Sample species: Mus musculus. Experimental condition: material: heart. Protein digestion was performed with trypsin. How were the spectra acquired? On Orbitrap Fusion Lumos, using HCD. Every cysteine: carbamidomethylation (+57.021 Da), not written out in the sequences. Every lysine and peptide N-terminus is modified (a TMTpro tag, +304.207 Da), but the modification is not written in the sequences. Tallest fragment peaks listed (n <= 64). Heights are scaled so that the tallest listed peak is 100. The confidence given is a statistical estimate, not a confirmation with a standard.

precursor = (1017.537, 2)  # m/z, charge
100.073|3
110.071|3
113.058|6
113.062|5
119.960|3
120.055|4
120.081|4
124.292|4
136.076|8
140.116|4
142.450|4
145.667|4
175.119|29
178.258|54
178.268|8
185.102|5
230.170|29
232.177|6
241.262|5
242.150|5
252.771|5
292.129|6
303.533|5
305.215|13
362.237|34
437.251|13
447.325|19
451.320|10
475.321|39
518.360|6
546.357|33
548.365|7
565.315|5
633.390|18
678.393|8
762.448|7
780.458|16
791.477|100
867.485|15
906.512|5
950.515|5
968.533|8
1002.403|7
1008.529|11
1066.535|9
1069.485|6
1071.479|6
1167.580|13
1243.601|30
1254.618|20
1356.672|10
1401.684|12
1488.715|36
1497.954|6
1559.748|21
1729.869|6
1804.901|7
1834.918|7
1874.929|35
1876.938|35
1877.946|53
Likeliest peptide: GLASFSTCDLIQYVR (confident)
Theoretical neutral mass: 2033.0577 Da; Intensity explained: 62%; Taxon: Mus musculus; Order not fixed by the main ion series: Y13-V14
Fragment assignments: [(120.081, "F immonium"), (136.076, "Y immonium"), (175.119, "y(1)"), (242.150, "IQ internal"), (292.129, "QY internal"), (305.215, "whole tag"), (362.237, "b(1)"), (437.251, "y(3)"), (447.325, "a(2)"), (475.321, "b(2)"), (518.360, "a(3)"), (546.357, "b(3)"), (565.315, "y(4)"), (633.390, "b(4)"), (678.393, "y(5)"), (762.448, "b(5)-H2O"), (780.458, "b(5)"), (791.477, "y(6)"), (867.485, "b(6)"), (906.512, "y(7)"), (968.533, "b(7)"), (1008.529, "prec-H2O++"), (1066.535, "y(8)"), (1167.580, "y(9)"), (1243.601, "b(9)"), (1254.618, "y(10)"), (1356.672, "b(10)"), (1401.684, "y(11)"), (1488.715, "y(12)"), (1559.748, "y(13)")]